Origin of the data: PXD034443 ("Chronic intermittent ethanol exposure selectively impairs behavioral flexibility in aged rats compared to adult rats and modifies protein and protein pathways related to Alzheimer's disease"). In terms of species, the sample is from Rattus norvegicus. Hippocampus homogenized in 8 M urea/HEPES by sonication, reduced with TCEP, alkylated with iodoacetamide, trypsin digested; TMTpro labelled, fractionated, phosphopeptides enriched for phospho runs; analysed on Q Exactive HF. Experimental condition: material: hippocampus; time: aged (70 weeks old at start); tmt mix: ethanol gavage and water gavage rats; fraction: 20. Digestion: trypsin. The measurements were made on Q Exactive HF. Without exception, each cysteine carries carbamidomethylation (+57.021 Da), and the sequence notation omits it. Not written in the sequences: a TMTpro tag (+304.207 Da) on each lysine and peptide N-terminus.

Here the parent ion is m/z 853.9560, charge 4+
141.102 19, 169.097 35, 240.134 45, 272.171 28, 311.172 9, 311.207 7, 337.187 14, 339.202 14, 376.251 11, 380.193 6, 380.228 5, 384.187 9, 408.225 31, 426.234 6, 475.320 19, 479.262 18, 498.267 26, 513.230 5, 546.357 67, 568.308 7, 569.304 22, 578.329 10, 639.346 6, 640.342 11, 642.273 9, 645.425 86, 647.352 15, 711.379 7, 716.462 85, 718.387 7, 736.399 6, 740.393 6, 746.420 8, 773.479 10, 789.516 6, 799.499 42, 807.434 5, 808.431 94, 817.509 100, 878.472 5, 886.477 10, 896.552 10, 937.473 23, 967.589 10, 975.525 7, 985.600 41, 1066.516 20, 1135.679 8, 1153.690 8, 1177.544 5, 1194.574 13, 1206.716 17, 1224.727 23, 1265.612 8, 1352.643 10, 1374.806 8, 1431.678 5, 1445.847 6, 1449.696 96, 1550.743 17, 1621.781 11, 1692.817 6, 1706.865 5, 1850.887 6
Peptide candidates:
#1 AVAVATPAPAAPAAVSAAATPSAQEEPAAAPEPR (99%)
Elemental formula: C143[13C]7H243N39[15N]2O49
Monoisotopic mass: 3411.7959 Da
Error: -0.3 ppm
Backbone bonds with an ion: 25 of 33
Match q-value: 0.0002
Stretches of unproven order: P7-A8, P9-A10, P12-V15, S16-A17, P31-E32, P33-R34
Marked peaks:
141.102 19 PA-CO internal, 169.097 35 PA internal, 240.134 45 APA internal, 272.171 28 y2, 311.172 9 APAA internal, 311.207 7 ?, 337.187 14 PAPA internal, 339.202 14 PAAV internal, 376.251 11 b1, 380.193 6 ?, 380.228 5 ?, 384.187 9 y3-NH3, 408.225 31 PAPAA internal, 426.234 6 PAAVS internal, 475.320 19 b2, 479.262 18 PAAPAA internal, 498.267 26 y4, 513.230 5 PSAQE internal, 546.357 67 b3, 568.308 7 ?, 569.304 22 y5, 578.329 10 ?, 639.346 6 ?, 640.342 11 y6, 642.273 9 PSAQEE internal, 645.425 86 b4, 647.352 15 ?, 711.379 7 y7, 716.462 85 b5, 718.387 7 ?, 736.399 6 ?, 740.393 6 ?, 746.420 8 ?, 773.479 10 ?, 789.516 6 a6, 799.499 42 b6-H2O, 807.434 5 ?, 808.431 94 y8, 817.509 100 b6, 878.472 5 ?, 886.477 10 ?, 896.552 10 b7-H2O, 937.473 23 y9, 967.589 10 b8-H2O, 975.525 7 ?, 985.600 41 b8, 1066.516 20 y10, 1135.679 8 b10-H2O, 1153.690 8 b10, 1177.544 5 y11-NH3, 1194.574 13 y11, 1206.716 17 b11-H2O, 1224.727 23 b11, 1265.612 8 y12, 1352.643 10 y13, 1374.806 8 b13-H2O, 1431.678 5 y14-H2O, 1445.847 6 b14-H2O, 1449.696 96 y14, 1550.743 17 y15, 1621.781 11 y16, 1692.817 6 y17, 1706.865 5 ?, 1850.887 6 y19